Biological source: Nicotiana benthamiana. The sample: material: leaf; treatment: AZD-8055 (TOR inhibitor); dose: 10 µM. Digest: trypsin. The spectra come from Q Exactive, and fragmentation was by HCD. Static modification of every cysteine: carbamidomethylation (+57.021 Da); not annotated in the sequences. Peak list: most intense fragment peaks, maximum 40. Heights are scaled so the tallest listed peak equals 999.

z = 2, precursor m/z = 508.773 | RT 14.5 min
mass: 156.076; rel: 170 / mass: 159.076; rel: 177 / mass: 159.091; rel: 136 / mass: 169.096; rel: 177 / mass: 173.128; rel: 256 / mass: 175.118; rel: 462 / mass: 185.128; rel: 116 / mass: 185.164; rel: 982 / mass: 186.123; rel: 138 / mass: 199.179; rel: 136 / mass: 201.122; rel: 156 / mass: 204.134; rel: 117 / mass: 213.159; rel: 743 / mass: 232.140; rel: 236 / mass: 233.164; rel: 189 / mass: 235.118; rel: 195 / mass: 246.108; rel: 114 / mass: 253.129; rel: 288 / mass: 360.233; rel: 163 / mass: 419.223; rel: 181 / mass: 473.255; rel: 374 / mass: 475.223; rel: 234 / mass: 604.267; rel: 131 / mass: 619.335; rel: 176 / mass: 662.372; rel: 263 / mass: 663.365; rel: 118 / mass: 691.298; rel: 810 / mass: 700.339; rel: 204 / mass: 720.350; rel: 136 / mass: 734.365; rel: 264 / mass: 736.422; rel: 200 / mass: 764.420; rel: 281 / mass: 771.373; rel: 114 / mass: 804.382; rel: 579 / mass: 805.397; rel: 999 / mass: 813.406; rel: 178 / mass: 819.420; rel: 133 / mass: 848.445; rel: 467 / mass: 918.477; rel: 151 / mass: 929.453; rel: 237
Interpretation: VLISEAGDGR
Estimated confidence: 95%
Chemical formula: C42H73N13O16
Share of listed intensity explained: 37%
Backbone bonds with an ion: 6 of 9
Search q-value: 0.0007
Precursor neutral mass: 1015.531 Da
What each peak is: y1 = 175.12, a2 = 185.16, b2 = 213.16, y2 = 232.14, y5 = 475.22, y6 = 604.27, y7 = 691.30, y8 = 804.38